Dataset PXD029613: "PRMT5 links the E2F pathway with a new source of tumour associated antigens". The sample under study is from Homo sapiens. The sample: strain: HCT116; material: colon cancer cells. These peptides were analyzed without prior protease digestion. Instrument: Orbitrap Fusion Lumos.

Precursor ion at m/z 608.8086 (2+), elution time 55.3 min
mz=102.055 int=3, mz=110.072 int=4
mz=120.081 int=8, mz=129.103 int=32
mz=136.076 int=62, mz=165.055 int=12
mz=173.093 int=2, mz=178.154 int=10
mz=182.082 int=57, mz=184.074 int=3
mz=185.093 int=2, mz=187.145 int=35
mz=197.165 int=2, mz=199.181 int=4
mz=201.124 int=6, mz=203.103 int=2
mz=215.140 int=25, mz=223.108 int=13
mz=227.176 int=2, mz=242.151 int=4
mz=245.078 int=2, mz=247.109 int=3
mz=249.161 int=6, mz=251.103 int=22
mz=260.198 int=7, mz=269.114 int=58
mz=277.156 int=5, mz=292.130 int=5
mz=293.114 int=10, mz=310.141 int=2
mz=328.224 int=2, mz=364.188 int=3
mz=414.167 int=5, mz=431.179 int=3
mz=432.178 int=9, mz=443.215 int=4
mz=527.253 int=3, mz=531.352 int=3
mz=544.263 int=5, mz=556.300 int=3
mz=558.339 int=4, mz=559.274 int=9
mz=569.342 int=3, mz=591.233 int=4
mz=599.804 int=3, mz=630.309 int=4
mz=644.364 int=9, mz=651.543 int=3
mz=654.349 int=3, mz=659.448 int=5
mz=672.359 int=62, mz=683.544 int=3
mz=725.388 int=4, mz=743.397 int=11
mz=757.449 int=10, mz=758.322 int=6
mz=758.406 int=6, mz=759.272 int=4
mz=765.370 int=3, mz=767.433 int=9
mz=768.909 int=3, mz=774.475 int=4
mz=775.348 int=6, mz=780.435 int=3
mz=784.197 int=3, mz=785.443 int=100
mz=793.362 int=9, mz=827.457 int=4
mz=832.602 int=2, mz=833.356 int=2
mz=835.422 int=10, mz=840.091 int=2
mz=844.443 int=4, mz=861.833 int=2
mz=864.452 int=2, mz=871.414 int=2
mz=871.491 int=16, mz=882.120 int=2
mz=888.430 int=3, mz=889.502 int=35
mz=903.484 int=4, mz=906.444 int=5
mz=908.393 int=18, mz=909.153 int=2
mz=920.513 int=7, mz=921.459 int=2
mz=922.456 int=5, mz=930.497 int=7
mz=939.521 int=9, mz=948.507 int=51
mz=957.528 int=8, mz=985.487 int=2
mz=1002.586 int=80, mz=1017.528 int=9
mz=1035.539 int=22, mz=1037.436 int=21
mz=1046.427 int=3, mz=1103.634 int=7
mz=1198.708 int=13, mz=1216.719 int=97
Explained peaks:
  785.443 b7
  672.359 b6
  136.076 Imm-Y
  269.114 y2
  182.082 y1
  948.507 b8
  1035.539 b9
  251.103 y2-H2O
  757.449 a7
  1017.528 b9-H2O
  559.274 b5
  432.178 y3
  644.364 a6
  767.433 b7-H2O
  930.497 b8-H2O
  920.513 a8
  249.161 int(IY-CO)
  414.167 y3-H2O
  277.156 int(IY)
  443.215 int(EEAI)
  199.181 int(II-CO)
  599.804 precursor-H2O 2+
  654.349 b6-H2O
  431.179 int(TEEA)
  364.188 int(IYS)
  102.055 Imm-E
  527.253 y4-H2O
  227.176 int(II)
Best match: KTEEAIIYSY
Posterior probability: 99%
Chemical formula: C56H85N11O19; Calculated mass: 1215.6023 Da; Precursor mass error: +0.3 ppm; Observed mass: 1215.603 Da; Stretches of unproven order: K1-A5
Probable second peptide in the scan: ATDRWYDEY, 2+, precursor 609.76. Ions: b2 173.093, b6 793.362, b7 908.393, b8 1037.436, y7 1046.427